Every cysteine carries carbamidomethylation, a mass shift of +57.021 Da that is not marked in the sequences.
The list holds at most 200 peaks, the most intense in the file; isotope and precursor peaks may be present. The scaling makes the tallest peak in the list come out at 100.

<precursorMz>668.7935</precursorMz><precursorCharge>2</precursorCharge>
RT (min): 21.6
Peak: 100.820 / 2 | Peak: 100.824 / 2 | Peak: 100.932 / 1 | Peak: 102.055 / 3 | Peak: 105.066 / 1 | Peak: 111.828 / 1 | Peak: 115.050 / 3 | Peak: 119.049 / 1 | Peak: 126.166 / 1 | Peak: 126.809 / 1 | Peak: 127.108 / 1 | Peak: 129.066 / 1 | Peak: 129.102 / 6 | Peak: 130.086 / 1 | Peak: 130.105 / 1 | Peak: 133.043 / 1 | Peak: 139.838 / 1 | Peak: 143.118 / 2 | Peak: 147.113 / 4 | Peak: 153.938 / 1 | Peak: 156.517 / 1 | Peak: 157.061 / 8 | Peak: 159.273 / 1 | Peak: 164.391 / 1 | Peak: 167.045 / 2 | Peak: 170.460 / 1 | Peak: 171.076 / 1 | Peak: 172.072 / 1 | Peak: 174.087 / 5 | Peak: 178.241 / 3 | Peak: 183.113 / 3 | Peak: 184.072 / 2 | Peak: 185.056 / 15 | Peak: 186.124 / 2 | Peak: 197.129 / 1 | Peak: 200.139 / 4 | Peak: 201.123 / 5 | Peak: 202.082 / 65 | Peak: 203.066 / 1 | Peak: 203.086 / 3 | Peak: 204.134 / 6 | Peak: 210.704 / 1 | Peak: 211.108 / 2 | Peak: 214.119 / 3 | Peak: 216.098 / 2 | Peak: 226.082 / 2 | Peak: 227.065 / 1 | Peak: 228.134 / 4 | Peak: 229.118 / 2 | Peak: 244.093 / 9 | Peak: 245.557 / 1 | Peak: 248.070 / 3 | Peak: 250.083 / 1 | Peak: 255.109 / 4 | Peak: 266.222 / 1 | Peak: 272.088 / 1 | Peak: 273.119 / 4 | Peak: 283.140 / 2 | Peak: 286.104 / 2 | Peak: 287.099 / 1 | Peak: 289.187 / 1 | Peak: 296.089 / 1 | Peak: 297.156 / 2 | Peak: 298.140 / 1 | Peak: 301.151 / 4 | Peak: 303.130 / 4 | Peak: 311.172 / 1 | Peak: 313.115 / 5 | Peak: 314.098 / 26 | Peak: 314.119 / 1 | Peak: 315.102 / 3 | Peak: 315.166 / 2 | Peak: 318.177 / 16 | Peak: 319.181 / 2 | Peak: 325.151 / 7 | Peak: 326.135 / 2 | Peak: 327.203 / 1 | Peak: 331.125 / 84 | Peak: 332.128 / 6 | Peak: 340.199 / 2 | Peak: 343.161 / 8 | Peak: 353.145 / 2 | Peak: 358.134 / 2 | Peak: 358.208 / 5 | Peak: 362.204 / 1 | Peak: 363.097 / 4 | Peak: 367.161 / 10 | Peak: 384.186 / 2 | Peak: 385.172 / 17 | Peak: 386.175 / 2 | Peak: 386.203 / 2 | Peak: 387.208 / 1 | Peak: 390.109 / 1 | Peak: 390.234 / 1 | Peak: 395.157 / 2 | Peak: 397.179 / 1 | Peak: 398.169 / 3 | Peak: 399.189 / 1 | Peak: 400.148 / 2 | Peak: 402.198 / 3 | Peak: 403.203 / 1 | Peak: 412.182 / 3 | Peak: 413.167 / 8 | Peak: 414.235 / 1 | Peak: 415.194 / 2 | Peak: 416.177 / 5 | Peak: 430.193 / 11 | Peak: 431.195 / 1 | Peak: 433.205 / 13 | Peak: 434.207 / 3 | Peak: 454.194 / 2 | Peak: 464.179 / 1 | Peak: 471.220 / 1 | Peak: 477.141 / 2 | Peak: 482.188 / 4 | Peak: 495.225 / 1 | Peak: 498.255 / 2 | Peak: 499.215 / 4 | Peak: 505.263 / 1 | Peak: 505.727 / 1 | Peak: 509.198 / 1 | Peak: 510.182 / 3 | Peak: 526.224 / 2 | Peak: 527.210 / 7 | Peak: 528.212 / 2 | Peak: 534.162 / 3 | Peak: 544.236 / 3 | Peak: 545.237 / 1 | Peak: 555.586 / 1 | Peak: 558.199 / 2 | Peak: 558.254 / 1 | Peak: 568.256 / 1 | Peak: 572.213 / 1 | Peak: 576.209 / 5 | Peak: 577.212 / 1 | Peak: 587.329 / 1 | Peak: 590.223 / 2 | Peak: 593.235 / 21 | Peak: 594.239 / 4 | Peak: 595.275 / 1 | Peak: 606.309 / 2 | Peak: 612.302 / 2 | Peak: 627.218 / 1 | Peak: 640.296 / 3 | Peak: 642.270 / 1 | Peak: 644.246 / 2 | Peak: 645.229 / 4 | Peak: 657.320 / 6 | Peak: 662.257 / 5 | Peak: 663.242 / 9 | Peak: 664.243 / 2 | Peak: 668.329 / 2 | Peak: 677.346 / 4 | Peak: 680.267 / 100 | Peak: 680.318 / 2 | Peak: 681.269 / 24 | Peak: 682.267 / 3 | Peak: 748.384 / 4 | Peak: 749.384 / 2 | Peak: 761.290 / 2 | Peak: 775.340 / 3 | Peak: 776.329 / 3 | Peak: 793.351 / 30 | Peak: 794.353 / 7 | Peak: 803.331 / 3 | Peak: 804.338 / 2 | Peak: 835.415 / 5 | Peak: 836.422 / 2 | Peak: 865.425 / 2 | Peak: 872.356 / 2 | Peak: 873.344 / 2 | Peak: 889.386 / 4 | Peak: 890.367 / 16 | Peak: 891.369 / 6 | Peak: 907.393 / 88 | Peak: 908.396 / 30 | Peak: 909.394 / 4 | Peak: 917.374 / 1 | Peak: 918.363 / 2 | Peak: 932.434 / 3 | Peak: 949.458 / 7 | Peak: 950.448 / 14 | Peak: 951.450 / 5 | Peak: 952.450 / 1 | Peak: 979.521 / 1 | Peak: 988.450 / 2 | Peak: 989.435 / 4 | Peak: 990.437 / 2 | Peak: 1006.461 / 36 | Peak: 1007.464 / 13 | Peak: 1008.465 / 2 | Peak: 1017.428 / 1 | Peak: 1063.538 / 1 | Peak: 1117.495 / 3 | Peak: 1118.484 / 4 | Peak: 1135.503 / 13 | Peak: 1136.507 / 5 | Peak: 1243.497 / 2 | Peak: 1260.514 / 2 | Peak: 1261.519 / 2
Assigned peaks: 147.113 y1, 204.134 y2, 318.177 y3, 433.205 y4, 593.235 y5, 680.267 y6, 793.351 y7, 397.179 y7++, 907.393 y8, 1006.461 y9, 1135.503 y10, 568.256 y10++, 202.082 b2, 331.125 b3, 430.193 b4, 544.236 b5, 657.320 b6, 129.102 y1-H2O, 130.086 y1-NH3, 186.124 y2-H2O, 301.151 y3-NH3, 415.194 y4-H2O, 416.177 y4-NH3, 576.209 y5-NH3, 662.257 y6-H2O, 663.242 y6-NH3, 775.340 y7-H2O, 776.329 y7-NH3, 889.386 y8-H2O, 890.367 y8-NH3, 988.450 y9-H2O, 989.435 y9-NH3, 495.225 y9-NH3++, 1117.495 y10-H2O, 1118.484 y10-NH3, 184.072 b2-H2O, 185.056 b2-NH3, 313.115 b3-H2O, 314.098 b3-NH3, 412.182 b4-H2O, 413.167 b4-NH3, 526.224 b5-H2O, 527.210 b5-NH3, 640.296 b6-NH3, 174.087 a2, 303.130 a3, 402.198 a4, 172.072 internal NG, 183.113 internal IS-H2O, 200.139 internal NI-CO, 201.123 internal IS, 211.108 internal EV-H2O, 214.119 internal VN, 226.082 internal NE-H2O, 228.134 internal NI, 229.118 internal EV, 244.093 internal NE, 248.070 internal SC, 287.099 internal DNG, 297.156 internal NIS-H2O, 315.166 internal NIS, 325.151 internal NEV-H2O, 327.203 internal VNI, 343.161 internal NEV, 363.097 internal SCD, 390.109 internal CDN, 414.235 internal VNIS, 477.141 internal SCDN, 102.055 Imm-E, 133.043 Imm-C(cam), 130.105 y1-H2O isotope, 203.086 b2 isotope, 314.119 b3-H2O isotope, 315.102 b3-NH3 isotope, 319.181 y3 isotope, 332.128 b3 isotope, 403.203 a4 isotope, 431.195 b4 isotope, 434.207 y4 isotope, 528.212 b5-NH3 isotope, 545.237 b5 isotope, 577.212 y5-NH3 isotope, 594.239 y5 isotope, 664.243 y6-NH3 isotope, 681.269 y6 isotope, 682.267 y6 2nd isotope, 794.353 y7 isotope, 891.369 y8-NH3 isotope, 908.396 y8 isotope, 909.394 y8 2nd isotope, 990.437 y9-NH3 isotope, 1007.464 y9 isotope, 1008.465 y9 2nd isotope, 1136.507 y10 isotope
Candidates:
* SNEVNISCDNGK, probability 99%
Precursor mass error: -0.0 ppm | Intensity explained: 78% | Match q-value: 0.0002 | Taxon: Prevotella intermedia | Measured neutral mass: 1335.572 Da
Likely interfering peptide: GASGINSAATDTAAK, charge 2, m/z 667.83; its peaks: 129.066 b2, 216.098 b3, 273.119 b4, 289.187 y3, 386.203 b5, 390.234 y4, 505.263 y5, 606.309 y6, 677.346 y7, 748.384 y8, 835.415 y9, 949.458 y10

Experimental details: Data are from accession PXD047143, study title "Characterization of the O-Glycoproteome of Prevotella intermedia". In terms of species, the sample is from Prevotella intermedia ATCC 25611 = DSM 20706. Sample conditions: strain: ATCC 25611. Cleaved with trypsin. Fragmentation: HCD; instrument: Orbitrap Fusion Lumos.